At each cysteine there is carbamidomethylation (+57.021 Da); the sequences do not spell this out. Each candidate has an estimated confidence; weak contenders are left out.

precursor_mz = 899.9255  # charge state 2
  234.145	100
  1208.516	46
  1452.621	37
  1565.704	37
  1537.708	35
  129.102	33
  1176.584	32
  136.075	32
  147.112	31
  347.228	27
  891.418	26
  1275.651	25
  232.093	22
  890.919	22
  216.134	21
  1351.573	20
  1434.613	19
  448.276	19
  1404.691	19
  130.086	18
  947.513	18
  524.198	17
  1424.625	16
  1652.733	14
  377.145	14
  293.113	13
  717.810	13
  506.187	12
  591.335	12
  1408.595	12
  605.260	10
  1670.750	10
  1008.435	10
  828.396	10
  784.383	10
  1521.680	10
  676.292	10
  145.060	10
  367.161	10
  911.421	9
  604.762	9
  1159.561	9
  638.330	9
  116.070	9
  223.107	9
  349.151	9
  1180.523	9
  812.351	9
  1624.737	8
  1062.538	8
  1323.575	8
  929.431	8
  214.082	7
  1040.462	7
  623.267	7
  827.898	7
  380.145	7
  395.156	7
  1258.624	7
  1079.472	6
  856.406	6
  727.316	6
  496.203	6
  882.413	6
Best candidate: SGSYEVNERAEQ[Deamidated]TLSK
Assignment confidence: 0.95
Close rivals: n/a
Mods: deamidation on Q12
Backbone bonds with an ion: 11 of 15
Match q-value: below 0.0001
Source protein: OmpA-like domain-containing protein (CTI16_00905, A0AAJ3V961)
Observed mass: 1797.836 Da
Residues the ladder does not order: E8-Q12
Matched peaks: 234.145 [y2], 1452.621 [b13], 1565.704 [b14], 1537.708 [a14], 129.102 [y1-18], 1176.584 [y10], 136.075 [immonium Y], 147.112 [y1], 347.228 [y3], 891.418 [precursor-17(2+)], 1275.651 [y11], 232.093 [b3], 890.919 [precursor-18(2+)], 216.134 [y2-18], 1351.573 [b12], 1434.613 [b13-18], 448.276 [y4], 1404.691 [y12], 130.086 [y1-17], 524.198 [b5], 1424.625 [a13], 1652.733 [b15], 377.145 [b4-18], 293.113 [YE internal], 717.810 [b13-18(2+)], 506.187 [b5-18], 605.260 [b6-18], 828.396 [y14(2+) 13C], 784.383 [y13(2+)], 676.292 [b12(2+)], 145.060 [b2], 367.161 [a4], 1159.561 [y10-17], 638.330 [y11(2+)], 1624.737 [a15], 1062.538 [y9], 1323.575 [a12], 214.082 [b3-18], 623.267 [b6], 827.898 [y14(2+)], 380.145 [SYE internal], 395.156 [b4], 1258.624 [y11-17], 856.406 [y15(2+)], 496.203 [a5]

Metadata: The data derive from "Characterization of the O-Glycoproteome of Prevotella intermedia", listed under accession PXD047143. Sample species: Prevotella intermedia ATCC 25611 = DSM 20706. Sample conditions: strain: ATCC 25611. The proteins were cleaved with trypsin. The instrument used was Orbitrap Fusion Lumos.